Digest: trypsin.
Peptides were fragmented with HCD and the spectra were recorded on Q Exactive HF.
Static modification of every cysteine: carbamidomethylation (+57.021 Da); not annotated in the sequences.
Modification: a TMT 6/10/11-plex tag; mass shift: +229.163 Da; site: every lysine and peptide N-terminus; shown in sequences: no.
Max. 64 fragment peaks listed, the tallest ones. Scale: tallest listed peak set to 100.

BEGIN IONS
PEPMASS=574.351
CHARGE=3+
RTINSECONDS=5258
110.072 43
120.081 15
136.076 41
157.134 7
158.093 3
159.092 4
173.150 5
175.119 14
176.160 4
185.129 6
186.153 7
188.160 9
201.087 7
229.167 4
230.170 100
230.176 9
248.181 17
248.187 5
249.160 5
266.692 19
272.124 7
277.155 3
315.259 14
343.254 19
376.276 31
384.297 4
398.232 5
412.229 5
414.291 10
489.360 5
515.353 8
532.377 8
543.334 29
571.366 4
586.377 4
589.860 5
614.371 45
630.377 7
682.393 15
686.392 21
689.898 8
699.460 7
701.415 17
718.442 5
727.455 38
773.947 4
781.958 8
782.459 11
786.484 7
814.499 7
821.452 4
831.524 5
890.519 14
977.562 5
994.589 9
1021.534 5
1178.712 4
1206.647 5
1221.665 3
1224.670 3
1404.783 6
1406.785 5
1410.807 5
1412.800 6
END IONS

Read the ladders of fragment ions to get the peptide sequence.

Precursor record: m/z 574.351 | charge 3+ | neutral mass 1720.031 Da.

The y-ion series, read from the C-terminus, with a start of 19.018 (water plus a proton):
y1 376.276: +357.258 = K(+229.16)
y2 532.377: +156.101 = R
y(n) 718.442: +186.065 = maybe W, or A + D, or E + G; order not shown
y(n) 831.524: +113.082 = L/I
y(n) 994.589: +163.065 = Y
y(n) 1178.712: +184.123 = maybe A + L/I; order not shown
Step from the last y ion to MH+: 542.33 = an open gap

Take a proton (1.007) as the start and read the b series from the N-terminus:
b1 343.254: +342.247 = L/I with the terminal +229.16
b2 414.291: +71.037 = A
b3 543.334: +129.043 = E
b4 614.371: +71.037 = A
b5 727.455: +113.084 = L/I
b6 890.519: +163.064 = Y

Combined: LAEALYL[186.065 Da]RK. These steps give only the mass of each gap. L = Leu or Ile.

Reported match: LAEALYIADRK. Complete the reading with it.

Gap 186.065 -> AD (186.064)
The peptide's calculated mass is 1720.029 Da.

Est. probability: 99%
Fragment annotation: 136.076 -> immonium Y, 157.134 -> int AL-28, 185.129 -> int AL, 201.087 -> int AE, 230.170 -> tag ion, 249.160 -> int LY-28, 266.692 -> y2(2+), 272.124 -> int AEA, 277.155 -> int LY, 315.259 -> a1, 343.254 -> b1, 376.276 -> y1, 414.291 -> b2, 515.353 -> y2-17, 532.377 -> y2, 543.334 -> b3, 586.377 -> a4, 589.860 -> y8(2+), 614.371 -> b4, 630.377 -> y3-17, 689.898 -> y10(2+), 699.460 -> a5, 701.415 -> y4-17, 718.442 -> y4, 727.455 -> b5, 814.499 -> y5-17, 831.524 -> y5, 890.519 -> b6, 977.562 -> y6-17, 994.589 -> y6, 1178.712 -> y8